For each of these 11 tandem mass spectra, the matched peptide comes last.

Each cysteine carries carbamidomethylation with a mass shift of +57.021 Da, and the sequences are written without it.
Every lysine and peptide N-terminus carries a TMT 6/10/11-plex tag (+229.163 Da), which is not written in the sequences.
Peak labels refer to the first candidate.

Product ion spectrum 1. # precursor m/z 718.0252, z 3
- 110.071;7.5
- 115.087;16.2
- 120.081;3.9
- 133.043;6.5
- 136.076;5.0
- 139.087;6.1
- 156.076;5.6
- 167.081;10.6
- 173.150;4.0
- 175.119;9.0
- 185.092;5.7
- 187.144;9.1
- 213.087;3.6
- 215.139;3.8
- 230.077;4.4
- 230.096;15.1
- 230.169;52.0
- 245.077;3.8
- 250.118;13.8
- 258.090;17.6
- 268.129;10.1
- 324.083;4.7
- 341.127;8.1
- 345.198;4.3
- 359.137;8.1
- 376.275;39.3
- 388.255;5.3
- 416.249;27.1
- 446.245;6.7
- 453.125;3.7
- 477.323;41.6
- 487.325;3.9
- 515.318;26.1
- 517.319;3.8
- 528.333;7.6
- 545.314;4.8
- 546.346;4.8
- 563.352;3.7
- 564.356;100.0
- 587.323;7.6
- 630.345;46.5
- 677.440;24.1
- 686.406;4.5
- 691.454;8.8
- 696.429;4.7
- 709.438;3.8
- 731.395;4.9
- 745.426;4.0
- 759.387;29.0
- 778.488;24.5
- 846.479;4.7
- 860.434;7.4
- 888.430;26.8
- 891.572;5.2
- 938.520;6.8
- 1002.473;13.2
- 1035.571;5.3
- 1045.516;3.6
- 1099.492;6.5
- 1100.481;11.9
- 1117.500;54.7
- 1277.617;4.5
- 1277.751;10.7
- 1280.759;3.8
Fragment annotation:
m/z 133.043: Imm-C(cam)
m/z 185.092: int DP-CO
m/z 187.144: int TI-CO
m/z 213.087: int DP
m/z 215.139: int TI
m/z 230.077: int ND
m/z 230.096: int PC-CO
m/z 230.169: cleaved tag
m/z 245.077: int DE
m/z 258.090: int PC
m/z 341.127: int PCT-H2O
m/z 359.137: int PCT
m/z 376.275: y1
m/z 388.255: a1
m/z 416.249: b1
m/z 477.323: y2
m/z 487.325: a2
m/z 515.318: b2
m/z 546.346: y3-H2O
m/z 564.356: y3
m/z 630.345: b3
m/z 677.440: y4
m/z 731.395: a4
m/z 759.387: b4
m/z 778.488: y5
m/z 860.434: a5
m/z 888.430: b5
m/z 938.520: y6
m/z 1002.473: b6
m/z 1035.571: y7
m/z 1099.492: b7-H2O
m/z 1100.481: b7-NH3
m/z 1117.500: b7
Rank 1: WVDEENDPCTISTK
Posterior probability: 99%
Share of listed intensity explained: 77%
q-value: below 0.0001
Taxon: Drosophila melanogaster
Precursor neutral mass: 2151.054 Da

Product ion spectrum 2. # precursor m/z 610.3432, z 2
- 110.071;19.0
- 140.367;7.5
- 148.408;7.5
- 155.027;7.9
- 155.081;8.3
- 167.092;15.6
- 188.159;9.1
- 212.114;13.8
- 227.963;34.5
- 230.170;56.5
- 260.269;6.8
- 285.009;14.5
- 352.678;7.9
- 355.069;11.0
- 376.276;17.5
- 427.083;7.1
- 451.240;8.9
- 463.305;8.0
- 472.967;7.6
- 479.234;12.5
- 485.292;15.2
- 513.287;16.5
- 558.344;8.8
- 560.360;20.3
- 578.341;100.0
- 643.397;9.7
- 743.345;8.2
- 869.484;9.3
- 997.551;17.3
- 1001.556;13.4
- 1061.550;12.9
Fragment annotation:
m/z 230.170: cleaved tag
m/z 376.276: y1
m/z 463.305: y2
m/z 485.292: a3
m/z 513.287: b3
m/z 560.360: y3
m/z 578.341: prec-CH4SO++
m/z 643.397: y4-CH4SO
Rank 1: GPEM[Oxidation]PSK
Posterior probability: 98%
Share of listed intensity explained: 48%
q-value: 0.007
Precursor neutral mass: 1218.672 Da

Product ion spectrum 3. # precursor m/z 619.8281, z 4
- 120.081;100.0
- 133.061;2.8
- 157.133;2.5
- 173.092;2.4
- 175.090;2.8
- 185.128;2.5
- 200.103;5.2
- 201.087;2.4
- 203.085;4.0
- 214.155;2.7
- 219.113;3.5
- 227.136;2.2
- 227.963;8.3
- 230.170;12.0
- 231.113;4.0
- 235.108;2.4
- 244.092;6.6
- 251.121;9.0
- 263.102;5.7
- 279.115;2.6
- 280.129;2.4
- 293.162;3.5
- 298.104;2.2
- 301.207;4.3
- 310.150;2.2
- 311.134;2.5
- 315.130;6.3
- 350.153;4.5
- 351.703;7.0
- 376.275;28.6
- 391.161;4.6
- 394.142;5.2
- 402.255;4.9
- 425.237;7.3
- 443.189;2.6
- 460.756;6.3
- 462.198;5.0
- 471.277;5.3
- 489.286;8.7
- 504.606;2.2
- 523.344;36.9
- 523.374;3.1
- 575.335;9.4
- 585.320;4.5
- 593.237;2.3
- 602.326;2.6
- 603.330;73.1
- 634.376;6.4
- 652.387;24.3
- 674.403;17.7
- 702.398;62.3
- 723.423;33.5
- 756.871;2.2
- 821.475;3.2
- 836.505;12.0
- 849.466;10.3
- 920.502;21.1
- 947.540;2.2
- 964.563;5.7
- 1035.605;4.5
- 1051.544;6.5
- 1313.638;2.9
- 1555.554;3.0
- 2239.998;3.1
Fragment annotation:
m/z 120.081: Imm-F
m/z 157.133: int IA-CO
m/z 173.092: int AE-CO
m/z 175.090: int AM-CO
m/z 185.128: int IA
m/z 200.103: int QA
m/z 201.087: int AE
m/z 203.085: int AM
m/z 219.113: int FA
m/z 230.170: cleaved tag
m/z 235.108: int FD-CO
m/z 244.092: int DQ
m/z 251.121: int MF-CO
m/z 263.102: int FD
m/z 279.115: int MF
m/z 301.207: b1
m/z 315.130: int DQA
m/z 350.153: int FAM
m/z 376.275: y1
m/z 391.161: int FDQ
m/z 394.142: int MFD
m/z 402.255: b2
m/z 443.189: int DQAQ
m/z 462.198: int FDQA
m/z 471.277: b3-H2O
m/z 489.286: b3
m/z 523.344: y2
m/z 575.335: a4
m/z 585.320: b4-H2O
m/z 603.330: b4
m/z 634.376: y3-H2O
m/z 652.387: y3
m/z 674.403: a5
m/z 702.398: b5
m/z 723.423: y4
m/z 821.475: a6
m/z 836.505: y5
m/z 849.466: b6
m/z 920.502: b7
m/z 947.540: y6-NH3
m/z 964.563: y6
m/z 1035.605: y7
m/z 1051.544: b8
m/z 1313.638: b10
Rank 1: ATSNVFAMFDQAQIAEFK
Posterior probability: 99%
Share of listed intensity explained: 89%
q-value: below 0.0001
Taxon: Drosophila melanogaster
Precursor neutral mass: 2475.283 Da

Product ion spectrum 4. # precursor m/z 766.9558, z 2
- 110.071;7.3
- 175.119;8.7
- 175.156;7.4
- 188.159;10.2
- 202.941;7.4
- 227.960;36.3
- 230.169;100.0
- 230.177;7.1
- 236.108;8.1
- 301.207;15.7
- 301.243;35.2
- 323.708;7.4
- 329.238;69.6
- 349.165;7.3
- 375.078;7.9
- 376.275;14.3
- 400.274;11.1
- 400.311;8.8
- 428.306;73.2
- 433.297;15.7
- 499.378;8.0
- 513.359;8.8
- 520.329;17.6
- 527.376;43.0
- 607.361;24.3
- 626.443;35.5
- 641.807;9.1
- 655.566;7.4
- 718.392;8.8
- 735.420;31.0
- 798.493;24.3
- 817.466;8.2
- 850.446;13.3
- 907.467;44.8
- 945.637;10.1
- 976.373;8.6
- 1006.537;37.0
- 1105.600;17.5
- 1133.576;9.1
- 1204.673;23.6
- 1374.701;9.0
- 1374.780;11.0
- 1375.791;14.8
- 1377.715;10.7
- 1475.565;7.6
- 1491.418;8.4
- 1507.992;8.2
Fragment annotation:
m/z 230.169: cleaved tag
m/z 301.243: a1
m/z 329.238: b1
m/z 376.275: y1
m/z 400.311: a2
m/z 428.306: b2
m/z 433.297: y2
m/z 499.378: a3
m/z 520.329: y3
m/z 527.376: b3
m/z 607.361: y4
m/z 626.443: b4
m/z 718.392: y5-NH3
m/z 735.420: y5
m/z 798.493: b6
m/z 850.446: y6
m/z 907.467: y7
m/z 1006.537: y8
m/z 1105.600: y9
m/z 1204.673: y10
Rank 1: VVVVGDQSSGK
Posterior probability: 99%
Share of listed intensity explained: 70%
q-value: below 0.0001
Precursor neutral mass: 1531.897 Da

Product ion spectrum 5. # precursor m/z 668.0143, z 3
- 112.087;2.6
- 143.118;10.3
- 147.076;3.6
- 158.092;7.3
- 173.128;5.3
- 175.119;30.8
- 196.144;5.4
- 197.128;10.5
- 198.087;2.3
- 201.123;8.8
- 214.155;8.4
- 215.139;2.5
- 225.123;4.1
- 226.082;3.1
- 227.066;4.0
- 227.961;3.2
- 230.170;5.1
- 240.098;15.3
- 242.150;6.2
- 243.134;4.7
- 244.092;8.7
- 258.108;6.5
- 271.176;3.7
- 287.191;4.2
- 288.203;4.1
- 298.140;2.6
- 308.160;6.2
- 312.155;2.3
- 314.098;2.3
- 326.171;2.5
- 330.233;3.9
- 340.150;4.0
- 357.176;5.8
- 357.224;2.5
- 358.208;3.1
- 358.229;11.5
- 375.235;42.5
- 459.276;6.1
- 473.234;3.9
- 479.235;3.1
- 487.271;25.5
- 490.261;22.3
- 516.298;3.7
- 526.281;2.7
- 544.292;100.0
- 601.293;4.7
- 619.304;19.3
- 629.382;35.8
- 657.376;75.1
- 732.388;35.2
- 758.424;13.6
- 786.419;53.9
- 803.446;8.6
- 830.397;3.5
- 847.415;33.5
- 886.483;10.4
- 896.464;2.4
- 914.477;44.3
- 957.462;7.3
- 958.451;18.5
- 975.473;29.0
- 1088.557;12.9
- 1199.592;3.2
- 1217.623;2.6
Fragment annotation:
m/z 112.087: Imm-R-NH3
m/z 158.092: y1-NH3
m/z 173.128: int SL-CO
m/z 175.119: y1
m/z 201.123: int SL
m/z 214.155: int QI-CO
m/z 215.139: int LE-CO
m/z 225.123: int LE-H2O
m/z 230.170: cleaved tag
m/z 240.098: int EQ-H2O
m/z 242.150: int QI
m/z 243.134: int LE
m/z 244.092: int QD
m/z 258.108: int EQ
m/z 271.176: y2-NH3
m/z 287.191: b1
m/z 288.203: y2
m/z 330.233: a2
m/z 357.176: int IQD
m/z 357.224: y3-H2O
m/z 358.208: y3-NH3
m/z 358.229: b2
m/z 375.235: y3
m/z 459.276: a3
m/z 473.234: y4-NH3
m/z 479.235: y8-H2O++
m/z 487.271: b3
m/z 490.261: y4
m/z 516.298: a4
m/z 526.281: b4-H2O
m/z 544.292: b4
m/z 601.293: y5-H2O
m/z 619.304: y5
m/z 629.382: a5
m/z 657.376: b5
m/z 732.388: y6
m/z 758.424: a6
m/z 786.419: b6
m/z 847.415: y7
m/z 886.483: a7
m/z 896.464: b7-H2O
m/z 914.477: b7
m/z 957.462: y8-H2O
m/z 958.451: y8-NH3
m/z 975.473: y8
m/z 1088.557: y9
m/z 1199.592: y10-NH3
Rank 1: GAEGLEQIQDLEDSLR
Posterior probability: 99%
Share of listed intensity explained: 91%
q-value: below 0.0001
Taxon: Drosophila melanogaster
Precursor neutral mass: 2001.021 Da

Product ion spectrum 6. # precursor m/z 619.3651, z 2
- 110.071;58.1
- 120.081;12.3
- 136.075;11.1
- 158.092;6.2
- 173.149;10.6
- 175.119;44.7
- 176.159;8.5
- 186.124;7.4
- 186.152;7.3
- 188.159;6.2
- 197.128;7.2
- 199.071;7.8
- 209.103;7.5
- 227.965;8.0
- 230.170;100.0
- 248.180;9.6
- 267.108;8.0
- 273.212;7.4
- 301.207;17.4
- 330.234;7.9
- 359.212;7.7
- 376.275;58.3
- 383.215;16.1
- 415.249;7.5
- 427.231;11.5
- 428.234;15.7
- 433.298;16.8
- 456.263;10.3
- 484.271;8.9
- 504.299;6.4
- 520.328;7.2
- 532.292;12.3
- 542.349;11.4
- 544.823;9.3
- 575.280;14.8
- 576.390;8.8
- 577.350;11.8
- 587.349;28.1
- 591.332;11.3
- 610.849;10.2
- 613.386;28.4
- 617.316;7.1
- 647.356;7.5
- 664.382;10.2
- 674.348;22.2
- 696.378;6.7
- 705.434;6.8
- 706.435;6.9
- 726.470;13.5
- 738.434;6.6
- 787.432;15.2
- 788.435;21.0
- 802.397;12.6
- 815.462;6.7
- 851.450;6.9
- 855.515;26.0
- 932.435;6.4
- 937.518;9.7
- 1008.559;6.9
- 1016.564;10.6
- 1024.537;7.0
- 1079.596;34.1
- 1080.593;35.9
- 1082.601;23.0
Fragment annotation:
m/z 110.071: Imm-H
m/z 158.092: y1-NH3
m/z 175.119: y1
m/z 230.170: cleaved tag
m/z 273.212: a1
m/z 301.207: b1
m/z 383.215: y3
m/z 542.349: b3
m/z 610.849: prec-NH3++
m/z 613.386: b4
m/z 696.378: y6
m/z 726.470: b5
m/z 855.515: b6
m/z 937.518: y8
Rank 1: ALQALEHAR
Posterior probability: 99%
Share of listed intensity explained: 36%
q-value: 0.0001
Taxon: Drosophila melanogaster
Precursor neutral mass: 1236.716 Da

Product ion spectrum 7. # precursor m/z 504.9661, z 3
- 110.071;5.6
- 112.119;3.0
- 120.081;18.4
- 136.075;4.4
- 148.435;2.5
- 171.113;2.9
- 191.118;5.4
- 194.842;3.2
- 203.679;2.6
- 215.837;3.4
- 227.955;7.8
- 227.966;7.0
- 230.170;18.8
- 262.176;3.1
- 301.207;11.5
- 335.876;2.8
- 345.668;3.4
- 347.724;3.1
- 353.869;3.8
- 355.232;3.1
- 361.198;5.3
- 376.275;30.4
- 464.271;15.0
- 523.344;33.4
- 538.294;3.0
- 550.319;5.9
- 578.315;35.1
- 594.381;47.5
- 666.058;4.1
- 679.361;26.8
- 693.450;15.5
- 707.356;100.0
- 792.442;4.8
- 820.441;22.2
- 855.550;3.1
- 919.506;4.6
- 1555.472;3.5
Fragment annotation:
m/z 120.081: Imm-F
m/z 136.075: Imm-Y
m/z 171.113: int VA
m/z 230.170: cleaved tag
m/z 262.176: y2++
m/z 301.207: b1
m/z 376.275: y1
m/z 464.271: b2
m/z 523.344: y2
m/z 550.319: a3
m/z 578.315: b3
m/z 594.381: y3
m/z 679.361: a4
m/z 693.450: y4
m/z 707.356: b4
m/z 792.442: a5
m/z 820.441: b5
m/z 919.506: b6
Rank 1: AYNELVAFK
Posterior probability: 99%
Share of listed intensity explained: 84%
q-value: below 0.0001
Taxon: Drosophila melanogaster
Precursor neutral mass: 1511.876 Da

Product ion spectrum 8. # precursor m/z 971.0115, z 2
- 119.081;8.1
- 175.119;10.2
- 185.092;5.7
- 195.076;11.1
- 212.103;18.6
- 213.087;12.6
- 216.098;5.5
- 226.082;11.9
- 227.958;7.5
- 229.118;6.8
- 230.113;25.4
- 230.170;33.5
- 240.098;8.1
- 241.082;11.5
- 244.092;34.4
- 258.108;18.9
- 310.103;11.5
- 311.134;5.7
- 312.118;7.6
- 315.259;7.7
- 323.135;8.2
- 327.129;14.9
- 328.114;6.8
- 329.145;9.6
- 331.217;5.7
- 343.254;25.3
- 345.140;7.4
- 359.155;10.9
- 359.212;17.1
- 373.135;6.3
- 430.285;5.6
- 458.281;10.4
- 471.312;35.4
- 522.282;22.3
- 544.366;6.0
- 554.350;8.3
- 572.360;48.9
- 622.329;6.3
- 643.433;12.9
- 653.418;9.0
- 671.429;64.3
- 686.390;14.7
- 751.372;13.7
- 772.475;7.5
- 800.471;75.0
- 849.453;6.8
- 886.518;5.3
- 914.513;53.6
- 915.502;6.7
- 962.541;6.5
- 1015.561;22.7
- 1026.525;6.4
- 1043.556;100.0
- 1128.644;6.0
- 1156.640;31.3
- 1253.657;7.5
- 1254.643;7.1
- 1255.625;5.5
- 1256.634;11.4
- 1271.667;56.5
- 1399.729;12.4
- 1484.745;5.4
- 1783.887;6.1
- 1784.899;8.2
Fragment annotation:
m/z 175.119: y1
m/z 230.170: cleaved tag
m/z 331.217: a1
m/z 359.212: b1
m/z 430.285: a2
m/z 458.281: b2
m/z 622.329: y5
m/z 686.390: b4
m/z 751.372: y6
m/z 849.453: b5
m/z 962.541: b6
m/z 1255.625: y10
Rank 1: EVLDYLLDEAQFTR
Posterior probability: 90%
Share of listed intensity explained: 13%
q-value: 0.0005
Taxon: Drosophila melanogaster
Precursor neutral mass: 1940.008 Da

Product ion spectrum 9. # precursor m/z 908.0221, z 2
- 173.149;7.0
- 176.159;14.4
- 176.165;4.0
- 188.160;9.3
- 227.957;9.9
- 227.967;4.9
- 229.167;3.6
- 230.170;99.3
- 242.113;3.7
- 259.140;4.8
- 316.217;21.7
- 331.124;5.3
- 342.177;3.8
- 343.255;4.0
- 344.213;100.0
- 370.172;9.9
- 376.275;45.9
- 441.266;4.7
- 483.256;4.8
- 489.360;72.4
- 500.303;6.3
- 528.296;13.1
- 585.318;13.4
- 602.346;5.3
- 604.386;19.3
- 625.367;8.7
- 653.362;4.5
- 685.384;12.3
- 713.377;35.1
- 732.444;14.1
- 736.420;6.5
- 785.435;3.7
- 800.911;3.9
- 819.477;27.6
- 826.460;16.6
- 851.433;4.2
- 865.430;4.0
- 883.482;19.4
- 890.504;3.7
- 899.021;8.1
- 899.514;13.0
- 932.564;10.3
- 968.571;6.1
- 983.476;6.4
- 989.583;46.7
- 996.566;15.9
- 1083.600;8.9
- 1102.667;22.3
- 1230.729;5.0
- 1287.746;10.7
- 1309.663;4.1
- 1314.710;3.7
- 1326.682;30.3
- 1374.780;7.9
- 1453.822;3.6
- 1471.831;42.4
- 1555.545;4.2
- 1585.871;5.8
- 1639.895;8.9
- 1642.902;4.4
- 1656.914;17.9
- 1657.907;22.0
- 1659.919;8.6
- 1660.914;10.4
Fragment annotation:
m/z 230.170: cleaved tag
m/z 242.113: int PSG
m/z 316.217: a1
m/z 331.124: int SQD
m/z 344.213: b1
m/z 370.172: int PSGQ
m/z 376.275: y1
m/z 441.266: b2
m/z 483.256: int PSGQL
m/z 489.360: y2
m/z 500.303: a3
m/z 528.296: b3
m/z 585.318: b4
m/z 604.386: y3
m/z 685.384: a5
m/z 713.377: b5
m/z 732.444: y4
m/z 736.420: y12++
m/z 819.477: y5
m/z 826.460: b6
m/z 883.482: b7
m/z 899.021: prec-H2O++
m/z 899.514: prec-NH3++
m/z 932.564: y6
m/z 968.571: a8
m/z 989.583: y7
m/z 996.566: b8
m/z 1083.600: b9
m/z 1102.667: y8
m/z 1230.729: y9
m/z 1287.746: y10
m/z 1309.663: b11-NH3
m/z 1326.682: b11
m/z 1374.780: y11
m/z 1453.822: y12-H2O
m/z 1471.831: y12
Rank 1: NPSGQLGLSQDIK
Posterior probability: 99%
Share of listed intensity explained: 80%
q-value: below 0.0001
Taxon: Drosophila melanogaster
Precursor neutral mass: 1814.030 Da

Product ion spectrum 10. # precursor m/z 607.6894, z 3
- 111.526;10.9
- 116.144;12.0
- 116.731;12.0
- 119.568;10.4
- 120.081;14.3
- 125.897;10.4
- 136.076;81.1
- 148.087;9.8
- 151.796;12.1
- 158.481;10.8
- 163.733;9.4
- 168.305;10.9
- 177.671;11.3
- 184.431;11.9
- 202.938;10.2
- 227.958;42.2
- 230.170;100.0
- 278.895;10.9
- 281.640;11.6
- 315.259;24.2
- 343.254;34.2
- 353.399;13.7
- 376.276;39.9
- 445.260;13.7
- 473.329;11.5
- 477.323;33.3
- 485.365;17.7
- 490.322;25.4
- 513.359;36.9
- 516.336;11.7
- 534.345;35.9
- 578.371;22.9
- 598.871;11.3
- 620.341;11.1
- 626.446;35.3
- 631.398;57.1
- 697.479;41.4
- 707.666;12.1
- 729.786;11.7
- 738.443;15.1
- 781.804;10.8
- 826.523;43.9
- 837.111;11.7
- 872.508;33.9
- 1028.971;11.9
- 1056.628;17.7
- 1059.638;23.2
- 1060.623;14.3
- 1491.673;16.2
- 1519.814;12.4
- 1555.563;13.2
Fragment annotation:
m/z 136.076: Imm-Y
m/z 230.170: cleaved tag
m/z 315.259: a1
m/z 343.254: b1
m/z 376.276: y1
m/z 477.323: y2
m/z 485.365: a3
m/z 513.359: b3
m/z 516.336: y3-H2O
m/z 534.345: y3
m/z 626.446: b4
m/z 631.398: y4
m/z 697.479: b5
m/z 826.523: b6
Rank 1: LGLLAEYNSPGTK
Posterior probability: 99%
Share of listed intensity explained: 53%
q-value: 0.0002
Taxon: Drosophila melanogaster
Precursor neutral mass: 1820.046 Da

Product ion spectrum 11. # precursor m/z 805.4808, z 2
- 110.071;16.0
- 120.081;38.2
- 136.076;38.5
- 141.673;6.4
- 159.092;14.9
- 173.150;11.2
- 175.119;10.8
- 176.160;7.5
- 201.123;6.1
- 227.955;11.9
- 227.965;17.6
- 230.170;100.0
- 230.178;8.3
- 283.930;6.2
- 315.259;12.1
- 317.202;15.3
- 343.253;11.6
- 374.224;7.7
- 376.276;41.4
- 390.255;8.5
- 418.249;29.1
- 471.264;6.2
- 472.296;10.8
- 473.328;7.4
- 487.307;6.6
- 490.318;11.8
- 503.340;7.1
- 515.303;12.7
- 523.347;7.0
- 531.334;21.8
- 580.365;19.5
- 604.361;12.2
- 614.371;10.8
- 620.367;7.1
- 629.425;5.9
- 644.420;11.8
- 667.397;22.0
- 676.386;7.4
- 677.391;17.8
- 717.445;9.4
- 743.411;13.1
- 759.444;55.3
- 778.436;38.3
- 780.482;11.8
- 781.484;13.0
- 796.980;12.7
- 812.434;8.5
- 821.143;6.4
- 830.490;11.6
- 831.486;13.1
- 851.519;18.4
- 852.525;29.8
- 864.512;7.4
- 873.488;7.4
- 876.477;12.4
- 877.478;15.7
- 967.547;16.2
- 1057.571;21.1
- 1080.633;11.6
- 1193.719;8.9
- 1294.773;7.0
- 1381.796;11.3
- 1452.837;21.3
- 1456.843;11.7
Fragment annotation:
m/z 120.081: Imm-F
m/z 230.170: cleaved tag
m/z 317.202: b1
m/z 376.276: y1
m/z 390.255: a2
m/z 418.249: b2
m/z 503.340: a3
m/z 523.347: y2
m/z 531.334: b3
m/z 580.365: y3
m/z 644.420: b4
m/z 667.397: y4
m/z 759.444: b5
m/z 780.482: y5
m/z 830.490: b6
m/z 851.519: y6
Rank 1: STLLDALSGFK
Posterior probability: 99%
Share of listed intensity explained: 41%
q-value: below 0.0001
Precursor neutral mass: 1608.947 Da

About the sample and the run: Species: Drosophila melanogaster. Experimental condition: material: embryos; time: 18-24 h after egg laying; extract: anti-HA immunoprecipitation; mixed conditions: BRWD3-HA IP and Oregon-R control IP, 3 replicates each. Proteolysis was carried out with trypsin. Spectra were recorded on Orbitrap Fusion using HCD fragmentation.